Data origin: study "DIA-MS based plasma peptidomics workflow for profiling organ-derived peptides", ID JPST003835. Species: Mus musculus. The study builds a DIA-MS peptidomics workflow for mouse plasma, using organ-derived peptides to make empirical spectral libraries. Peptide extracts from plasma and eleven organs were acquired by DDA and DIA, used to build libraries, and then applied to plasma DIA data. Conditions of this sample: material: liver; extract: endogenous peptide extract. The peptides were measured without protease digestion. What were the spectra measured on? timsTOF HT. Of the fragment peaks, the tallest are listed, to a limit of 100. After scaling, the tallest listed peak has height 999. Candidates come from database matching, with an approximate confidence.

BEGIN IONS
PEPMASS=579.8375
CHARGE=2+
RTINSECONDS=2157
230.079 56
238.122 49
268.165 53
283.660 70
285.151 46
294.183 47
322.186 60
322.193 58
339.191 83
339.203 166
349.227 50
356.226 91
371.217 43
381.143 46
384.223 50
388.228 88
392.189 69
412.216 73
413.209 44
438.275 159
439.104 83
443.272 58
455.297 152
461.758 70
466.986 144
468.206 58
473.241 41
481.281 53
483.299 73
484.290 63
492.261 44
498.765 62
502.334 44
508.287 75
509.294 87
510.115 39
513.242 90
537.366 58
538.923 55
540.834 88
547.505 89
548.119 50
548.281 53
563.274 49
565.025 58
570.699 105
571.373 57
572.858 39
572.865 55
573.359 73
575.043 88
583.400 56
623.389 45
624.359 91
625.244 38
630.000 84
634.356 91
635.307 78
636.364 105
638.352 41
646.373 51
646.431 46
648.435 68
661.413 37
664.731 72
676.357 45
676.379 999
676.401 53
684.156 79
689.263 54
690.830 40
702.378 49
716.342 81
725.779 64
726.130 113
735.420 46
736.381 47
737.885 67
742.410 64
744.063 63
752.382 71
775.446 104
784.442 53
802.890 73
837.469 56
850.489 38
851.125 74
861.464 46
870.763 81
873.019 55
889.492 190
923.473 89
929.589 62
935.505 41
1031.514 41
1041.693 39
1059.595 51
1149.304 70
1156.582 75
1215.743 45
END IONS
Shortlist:
#1 VGLNVPASVRF [99%]
Elemental formula: C53H87N15O14
Bonds covered: 6 of 10
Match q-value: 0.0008
From protein: Cytochrome b-c1 complex subunit Rieske, mitochondrial (Uqcrfs1, Q9CR68)
Organism: Mus musculus
Order not shown by the fragments: G2-L3, P6-A7, S8-V9, R10-F11
Fragment ions:
| m/z | ion |
|---|---|
| 268.17 | internal VPA |
| 322.19 | y2 |
| 384.22 | b4 |
| 388.23 | y7^2 |
| 455.30 | a5 |
| 483.30 | b5 |
| 508.29 | y4 |
| 634.36 | b7-17 |
| 676.38 | y6 |
| 775.45 | y7 |
| 837.47 | b9 |
| 889.49 | y8 |
| 1059.60 | y10 |